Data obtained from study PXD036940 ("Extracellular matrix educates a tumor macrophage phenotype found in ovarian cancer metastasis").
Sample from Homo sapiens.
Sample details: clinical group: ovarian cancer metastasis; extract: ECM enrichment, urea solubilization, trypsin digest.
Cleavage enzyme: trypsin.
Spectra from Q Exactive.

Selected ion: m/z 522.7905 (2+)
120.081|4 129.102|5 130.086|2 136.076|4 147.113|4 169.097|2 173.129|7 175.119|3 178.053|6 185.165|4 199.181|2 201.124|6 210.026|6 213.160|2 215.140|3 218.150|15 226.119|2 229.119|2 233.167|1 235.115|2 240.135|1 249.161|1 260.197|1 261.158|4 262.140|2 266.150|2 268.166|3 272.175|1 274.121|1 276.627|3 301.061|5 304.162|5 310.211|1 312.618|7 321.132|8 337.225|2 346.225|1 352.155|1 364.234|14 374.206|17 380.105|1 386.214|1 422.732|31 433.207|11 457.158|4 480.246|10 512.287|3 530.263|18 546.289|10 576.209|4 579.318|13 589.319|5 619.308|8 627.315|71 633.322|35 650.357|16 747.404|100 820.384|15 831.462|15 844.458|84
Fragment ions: 747.404 y(7), 844.458 y(8), 627.315 internal-PPAVFD, 633.322 y(6)-NH3, 422.732 y(8) 2+, 530.263 internal-PAVFD, 374.206 y(7) 2+, 650.357 y(6), 218.150 y(2), 579.318 y(5), 433.207 internal-AVFD, 480.246 y(4), 173.129 a(2), 201.124 b(2), 129.102 y(1)-H2O, 120.081 imm. F, 147.113 y(1), 512.287 internal-PPAVF, 268.166 internal-PAV, 169.097 internal-PA, 130.086 y(1)-NH3, 266.150 internal-PPA
Rank 1: VTPPAVFDAK (high)
Mass error: +1.2 ppm; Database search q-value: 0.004; Neutral mass: 1043.566 Da; Residues whose order the peaks leave open: V1-T2, F7-D8